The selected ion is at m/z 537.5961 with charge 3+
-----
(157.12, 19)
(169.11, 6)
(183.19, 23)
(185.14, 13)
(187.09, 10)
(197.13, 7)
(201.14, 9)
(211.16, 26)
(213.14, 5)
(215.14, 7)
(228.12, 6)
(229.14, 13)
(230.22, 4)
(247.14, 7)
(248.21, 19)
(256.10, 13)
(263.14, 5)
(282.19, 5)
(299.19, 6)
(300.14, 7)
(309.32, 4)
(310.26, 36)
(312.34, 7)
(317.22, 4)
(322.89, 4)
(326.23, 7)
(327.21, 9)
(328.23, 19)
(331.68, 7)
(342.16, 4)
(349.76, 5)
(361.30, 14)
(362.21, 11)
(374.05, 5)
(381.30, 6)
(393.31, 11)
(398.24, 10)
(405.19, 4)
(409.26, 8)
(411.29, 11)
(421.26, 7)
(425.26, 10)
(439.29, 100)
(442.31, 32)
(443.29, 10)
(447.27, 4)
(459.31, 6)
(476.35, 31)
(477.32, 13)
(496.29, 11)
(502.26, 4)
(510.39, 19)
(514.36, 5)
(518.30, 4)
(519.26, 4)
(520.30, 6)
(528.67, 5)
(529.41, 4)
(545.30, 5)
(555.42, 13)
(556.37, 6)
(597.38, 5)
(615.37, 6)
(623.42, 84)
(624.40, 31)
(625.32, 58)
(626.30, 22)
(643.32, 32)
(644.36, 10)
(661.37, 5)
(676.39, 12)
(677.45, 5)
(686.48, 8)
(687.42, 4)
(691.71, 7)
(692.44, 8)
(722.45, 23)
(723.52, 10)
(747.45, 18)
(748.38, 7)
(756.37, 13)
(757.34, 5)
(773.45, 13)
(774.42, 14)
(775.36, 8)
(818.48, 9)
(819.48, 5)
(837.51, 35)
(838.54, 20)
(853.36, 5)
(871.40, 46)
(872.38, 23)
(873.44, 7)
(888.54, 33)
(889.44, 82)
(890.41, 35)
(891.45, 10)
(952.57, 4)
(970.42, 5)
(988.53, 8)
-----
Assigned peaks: 248.21 = y2, 361.30 = y3, 476.35 = y4, 623.42 = y5, 722.45 = y6, 837.51 = y7, 229.14 = b2, 514.36 = b4, 643.32 = b5, 774.42 = b6, 889.44 = b7, 988.53 = b8, 459.31 = y4-NH3, 211.16 = b2-H2O, 496.29 = b4-H2O, 625.32 = b5-H2O, 756.37 = b6-H2O, 871.40 = b7-H2O, 201.14 = a2, 477.32 = y4 iso1, 624.40 = y5 iso1, 644.36 = b5 iso1, 723.52 = y6 iso1, 775.36 = b6 iso1, 838.54 = y7 iso1, 872.38 = b7-H2O iso1, 890.41 = b7 iso1
Peptide call: EVREEMDVFDLTK (near certain)
Chemical formula: C69H111N17O25S
Precursor error: +0.4 ppm
Matched intensity: 47%
Bonds covered: 9 of 12
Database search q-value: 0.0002
Residues the ladder does not order: E1-V2, R3-E4, T12-K13

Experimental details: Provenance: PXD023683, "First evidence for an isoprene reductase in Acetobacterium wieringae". The enzyme used for digestion was trypsin. Acquisition details: instrument Orbitrap Fusion Lumos, fragmentation HCD. MS2 resolution: low (0.5 m/z tolerance).